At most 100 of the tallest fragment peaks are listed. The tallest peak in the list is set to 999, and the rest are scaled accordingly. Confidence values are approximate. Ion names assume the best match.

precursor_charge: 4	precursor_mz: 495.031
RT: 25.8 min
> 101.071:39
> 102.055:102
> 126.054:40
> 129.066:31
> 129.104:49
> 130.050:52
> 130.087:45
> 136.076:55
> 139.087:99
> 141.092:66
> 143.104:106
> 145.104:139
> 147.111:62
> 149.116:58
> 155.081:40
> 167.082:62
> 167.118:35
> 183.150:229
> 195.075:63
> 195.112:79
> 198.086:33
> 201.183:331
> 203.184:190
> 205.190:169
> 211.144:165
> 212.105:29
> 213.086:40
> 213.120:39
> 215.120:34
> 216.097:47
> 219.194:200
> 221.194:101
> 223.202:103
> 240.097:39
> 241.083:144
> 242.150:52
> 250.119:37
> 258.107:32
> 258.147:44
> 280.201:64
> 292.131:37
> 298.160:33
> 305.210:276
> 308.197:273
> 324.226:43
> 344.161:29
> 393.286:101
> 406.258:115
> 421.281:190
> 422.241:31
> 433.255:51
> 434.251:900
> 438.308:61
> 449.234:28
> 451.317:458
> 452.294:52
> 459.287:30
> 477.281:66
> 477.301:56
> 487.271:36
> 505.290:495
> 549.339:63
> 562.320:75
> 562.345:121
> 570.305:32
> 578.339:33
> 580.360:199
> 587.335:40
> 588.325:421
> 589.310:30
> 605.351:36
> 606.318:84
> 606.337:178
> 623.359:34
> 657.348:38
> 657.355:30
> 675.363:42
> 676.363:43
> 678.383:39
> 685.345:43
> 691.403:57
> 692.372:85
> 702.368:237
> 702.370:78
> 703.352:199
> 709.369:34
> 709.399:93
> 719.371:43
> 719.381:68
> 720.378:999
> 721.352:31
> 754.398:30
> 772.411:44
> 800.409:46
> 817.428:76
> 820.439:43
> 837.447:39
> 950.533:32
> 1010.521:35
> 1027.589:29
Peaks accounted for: 101.071 -> immonium Q; 102.055 -> immonium E; 167.118 -> internal-PP-CO; 183.150 -> internal-PI-CO; 195.112 -> internal-PP; 198.086 -> internal-TN-H2O; 211.144 -> internal-PI; 216.097 -> internal-TN; 240.097 -> internal-QE-H2O; 242.150 -> internal-IQ; 258.107 -> internal-QE; 305.210 -> intact tag; 308.197 -> internal-PPI; 324.226 -> internal-PII; 406.258 -> a1; 421.281 -> internal-PPII; 434.251 -> b1; 451.317 -> y1; 477.301 -> a2; 487.271 -> b2-H2O; 505.290 -> b2; 549.339 -> internal-PPIIQ; 562.345 -> y2-H2O; 578.339 -> a3; 580.360 -> y2; 588.325 -> b3-H2O; 606.337 -> b3; 678.383 -> internal-PPIIQE; 692.372 -> y3-NH3; 702.370 -> b4-H2O; 703.352 -> b4-NH3; 709.399 -> y3; 720.378 -> b4; 800.409 -> b5-NH3; 817.428 -> b5; 820.439 -> y4-NH3; 837.447 -> y4; 950.533 -> y5
ID: [iTRAQ8plex]-EATNPPIIQEEK[iTRAQ8plex]
Confidence: confident
PTMs: an iTRAQ 8-plex tag on the N-terminus and an iTRAQ 8-plex tag on K12
Molecular formula: C73[13C]14H145N21[15N]2O28
Explained intensity: 61%
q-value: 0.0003
Species: Felis catus
Neutral mass: 1976.095 Da
Order taken from the database: P6-I7

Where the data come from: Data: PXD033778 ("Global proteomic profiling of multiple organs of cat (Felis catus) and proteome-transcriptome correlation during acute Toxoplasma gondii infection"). Organism: Felis catus. The sample: time: 7 days post-infection. Digestion protease: trypsin. Source instrument: TripleTOF 5600.